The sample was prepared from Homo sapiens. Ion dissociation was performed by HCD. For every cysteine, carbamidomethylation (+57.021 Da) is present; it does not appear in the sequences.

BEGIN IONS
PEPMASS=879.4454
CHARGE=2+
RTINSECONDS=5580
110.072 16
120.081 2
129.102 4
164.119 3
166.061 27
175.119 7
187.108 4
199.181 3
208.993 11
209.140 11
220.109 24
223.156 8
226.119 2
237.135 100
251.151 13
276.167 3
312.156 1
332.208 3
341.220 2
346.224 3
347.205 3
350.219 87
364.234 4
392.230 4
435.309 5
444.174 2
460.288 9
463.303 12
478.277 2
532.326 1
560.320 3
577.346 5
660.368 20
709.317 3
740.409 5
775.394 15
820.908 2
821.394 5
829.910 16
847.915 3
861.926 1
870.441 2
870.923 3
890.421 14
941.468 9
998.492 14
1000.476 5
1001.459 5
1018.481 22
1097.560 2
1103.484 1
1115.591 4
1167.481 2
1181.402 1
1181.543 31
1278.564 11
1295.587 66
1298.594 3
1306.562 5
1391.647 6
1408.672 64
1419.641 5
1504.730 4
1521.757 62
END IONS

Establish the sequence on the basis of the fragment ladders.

Converting the precursor at m/z 879.4454 (2+) to neutral mass gives 1756.876 Da.

y-ion series, C-terminus onward, starting at 19.018 (water plus a proton):
y1 175.119: +156.101 = R
y2 276.167: +101.048 = T
y3 347.205: +71.038 = A
y4 460.288: +113.083 = L/I
y6 660.368: +200.080 = a gap consistent with A + E
y7 775.394: +115.026 = D
y8 890.421: +115.027 = D
y9 1018.481: +128.060 = Q
y10 1181.543: +163.062 = Y
y11 1295.587: +114.044 = N
y12 1408.672: +113.085 = L/I
y13 1521.757: +113.085 = L/I
Gap between the last y ion and the whole peptide (MH+): 236.13 = a gap consistent with H + V

b ladder as read from the N-terminus, with a proton (1.007) as the base:
b2 237.135: +236.128 = a gap consistent with H + V
b3 350.219: +113.084 = L/I
b4 463.303: +113.084 = L/I
b5 577.346: +114.043 = N
b6 740.409: +163.063 = Y
b(n) 1298.594: +558.185 = a gap, left open

Combined: {236.128}LLNYQDD{200.080}LATR. These steps give only the mass of each gap. Leu and Ile weigh the same, so both are written L.

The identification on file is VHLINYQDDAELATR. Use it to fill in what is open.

236.128 Da is VH, whose residues add up to 236.127.
200.080 Da is AE, whose residues add up to 200.080.
Whole peptide: calculated 1756.874 Da, measured 1756.876.

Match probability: 0.99
What each peak is: b2 237.135; b3 350.219; y11 1295.587; y12 1408.672; y13 1521.757; y10 1181.543; y9 1018.481; y6 660.368; y14^2 829.910; Imm-H 110.072; y7 775.394; y8 890.421; HL internal 251.151; b4 463.303; y11-17 1278.564; a2 209.140; y4 460.288; HL-28 internal 223.156; y1 175.119; y12-17 1391.647; a4 435.309; b5 577.346; y14-17^2 821.394; b6 740.409; y9-18 1000.476; y9-17 1001.459; y13-17 1504.730; HLI internal 364.234; y2 276.167; b5-17 560.320; b3-18 332.208; b11 1298.594; y3 347.205; p-18^2 870.441; HLIN internal 478.277; LIN internal 341.220; y14-18^2 820.908